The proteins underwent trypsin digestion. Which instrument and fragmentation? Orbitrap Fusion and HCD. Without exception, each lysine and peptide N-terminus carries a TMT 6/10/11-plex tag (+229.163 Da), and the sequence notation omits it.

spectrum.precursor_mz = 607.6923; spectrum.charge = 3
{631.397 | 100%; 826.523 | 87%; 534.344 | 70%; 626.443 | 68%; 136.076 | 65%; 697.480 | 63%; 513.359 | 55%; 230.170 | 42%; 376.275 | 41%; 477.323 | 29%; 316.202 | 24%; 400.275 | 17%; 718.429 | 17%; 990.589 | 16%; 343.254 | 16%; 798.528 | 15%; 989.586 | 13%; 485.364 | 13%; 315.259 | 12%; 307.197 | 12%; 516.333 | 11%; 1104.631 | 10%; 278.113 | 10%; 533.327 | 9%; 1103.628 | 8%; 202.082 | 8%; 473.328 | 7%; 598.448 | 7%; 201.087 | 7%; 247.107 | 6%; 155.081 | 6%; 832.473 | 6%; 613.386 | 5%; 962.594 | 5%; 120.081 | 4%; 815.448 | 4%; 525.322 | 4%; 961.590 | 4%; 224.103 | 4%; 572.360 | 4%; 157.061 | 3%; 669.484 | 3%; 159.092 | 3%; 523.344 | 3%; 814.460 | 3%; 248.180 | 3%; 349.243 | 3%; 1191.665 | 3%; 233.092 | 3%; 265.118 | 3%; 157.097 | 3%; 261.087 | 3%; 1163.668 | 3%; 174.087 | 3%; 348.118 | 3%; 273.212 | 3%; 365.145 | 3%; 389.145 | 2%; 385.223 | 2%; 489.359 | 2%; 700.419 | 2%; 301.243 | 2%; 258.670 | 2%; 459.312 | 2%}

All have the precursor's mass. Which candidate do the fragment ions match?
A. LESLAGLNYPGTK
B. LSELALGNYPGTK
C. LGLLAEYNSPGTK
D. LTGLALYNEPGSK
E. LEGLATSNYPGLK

LGLLAEYNSPGTK (C). Matched b and y fragment ions: 6 for A, 6 for B, 15 for C, 4 for D and 3 for E.

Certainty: 90%
Interpreted peaks:
m/z 376.275: y_1
m/z 477.323: y_2
m/z 534.344: y_3
m/z 631.397: y_4
m/z 316.202: y_4++
m/z 718.429: y_5
m/z 832.473: y_6
m/z 343.254: b_1
m/z 400.275: b_2
m/z 513.359: b_3
m/z 626.443: b_4
m/z 697.480: b_5
m/z 826.523: b_6
m/z 989.586: b_7
m/z 1103.628: b_8
m/z 459.312: y_2-H2O
m/z 516.333: y_3-H2O
m/z 258.670: y_3-H2O++
m/z 613.386: y_4-H2O
m/z 307.197: y_4-H2O++
m/z 700.419: y_5-H2O
m/z 814.460: y_6-H2O
m/z 815.448: y_6-NH3
m/z 315.259: a_1
m/z 485.364: a_3
m/z 598.448: a_4
m/z 669.484: a_5
m/z 798.528: a_6
m/z 961.590: a_7
m/z 155.081: internal-PG
m/z 174.087: internal-NS-CO
m/z 201.087: internal-AE
m/z 202.082: internal-NS
m/z 278.113: internal-YN
m/z 365.145: internal-YNS
m/z 136.076: immonium Y
m/z 230.170: intact tag
m/z 990.589: b_7 isotope
m/z 1104.631: b_8 isotope